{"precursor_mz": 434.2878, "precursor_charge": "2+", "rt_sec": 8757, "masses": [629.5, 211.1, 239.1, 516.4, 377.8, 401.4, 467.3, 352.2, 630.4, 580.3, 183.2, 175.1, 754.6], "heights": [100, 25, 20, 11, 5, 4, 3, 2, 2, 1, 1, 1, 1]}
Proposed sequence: unidentified
Observed mass: 866.561 Da

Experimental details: Species sampled: Staphylococcus aureus subsp. aureus str. Newman. Proteins were subjected to digestion with trypsin. Which fragmentation method? CID. The fragment scans are low resolution (about ±0.5 m/z).